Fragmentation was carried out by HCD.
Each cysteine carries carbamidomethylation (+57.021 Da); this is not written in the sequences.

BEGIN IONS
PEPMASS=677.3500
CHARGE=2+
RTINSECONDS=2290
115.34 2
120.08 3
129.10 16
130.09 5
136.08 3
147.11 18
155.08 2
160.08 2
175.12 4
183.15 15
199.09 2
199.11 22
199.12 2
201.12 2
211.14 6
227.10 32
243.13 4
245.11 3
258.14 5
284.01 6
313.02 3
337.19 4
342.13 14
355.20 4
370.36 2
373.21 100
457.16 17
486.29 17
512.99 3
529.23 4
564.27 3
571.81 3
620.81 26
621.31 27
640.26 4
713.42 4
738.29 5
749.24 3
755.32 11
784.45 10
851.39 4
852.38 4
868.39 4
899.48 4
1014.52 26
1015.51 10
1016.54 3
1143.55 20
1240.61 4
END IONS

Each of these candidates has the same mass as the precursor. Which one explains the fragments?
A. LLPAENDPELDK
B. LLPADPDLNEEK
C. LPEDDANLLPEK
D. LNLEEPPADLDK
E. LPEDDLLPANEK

It's C: LPEDDANLLPEK.

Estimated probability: 0.99
Assigned peaks:
147.11	y1
373.21	y3
486.29	y4
713.42	y6
784.45	y7
899.48	y8
1014.52	y9
1143.55	y10
1240.61	y11
620.81	y11^2+
211.14	b2
755.32	b7
868.39	b8
129.10	y1-H2O
130.09	y1-NH3
258.14	y2-H2O
355.20	y3-H2O
738.29	b7-NH3
851.39	b8-NH3
183.15	a2
199.11	int. PE-CO
227.10	int. PE
342.13	int. PED
457.16	int. PEDD
621.31	y11^2+ iso1